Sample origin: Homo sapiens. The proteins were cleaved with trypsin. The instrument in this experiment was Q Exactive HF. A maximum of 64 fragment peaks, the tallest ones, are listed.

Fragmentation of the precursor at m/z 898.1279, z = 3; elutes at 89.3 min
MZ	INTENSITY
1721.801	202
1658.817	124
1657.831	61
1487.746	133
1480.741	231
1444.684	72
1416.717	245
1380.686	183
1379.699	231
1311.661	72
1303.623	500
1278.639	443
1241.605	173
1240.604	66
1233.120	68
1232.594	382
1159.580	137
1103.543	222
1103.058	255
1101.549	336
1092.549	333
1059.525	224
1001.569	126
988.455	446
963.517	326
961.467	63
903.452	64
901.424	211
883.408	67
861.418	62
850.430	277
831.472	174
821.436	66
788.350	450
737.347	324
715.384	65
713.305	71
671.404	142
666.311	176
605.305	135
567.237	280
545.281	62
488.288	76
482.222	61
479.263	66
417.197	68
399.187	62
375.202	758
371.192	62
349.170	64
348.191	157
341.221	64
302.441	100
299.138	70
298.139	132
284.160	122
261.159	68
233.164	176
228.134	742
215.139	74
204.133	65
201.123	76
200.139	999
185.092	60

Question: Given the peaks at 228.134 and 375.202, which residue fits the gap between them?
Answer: Gap of 147.068 observed, consistent with residue mass 147.068 for phenylalanine (F).

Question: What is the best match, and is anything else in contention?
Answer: {"NIFISPVSISM[Oxidation]ALAMLSLGTC[Carbamidomethyl]GHTR": 0.99}

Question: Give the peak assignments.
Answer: int(SP) at 185.092, a2 at 200.139, int(IS) at 201.123, b2 at 228.134, int(IF-CO) at 233.164, int(IF) at 261.159, int(SPV) at 284.160, int(FIS) at 348.191, int(SPVS) at 371.192, b3 at 375.202, b4 at 488.288, y6-H2O at 713.305, y7 at 788.350, y16 2+ at 861.418, y8-H2O at 883.408, y8 at 901.424, y18 2+ at 961.467, y9 at 988.455, y20 2+ at 1059.525, y10 at 1101.549, y21 2+ at 1103.058, y22 2+ at 1159.580, y11 at 1232.594, y23 2+ at 1233.120, y12 at 1303.623, y13 at 1416.717, y14 at 1487.746, y16 at 1721.801

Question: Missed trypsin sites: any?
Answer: Zero.

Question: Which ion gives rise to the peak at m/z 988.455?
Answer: The peak at m/z 988.455 is assigned to y9, which represents the last 9 residues (SLGTCGHTR), charge 1+.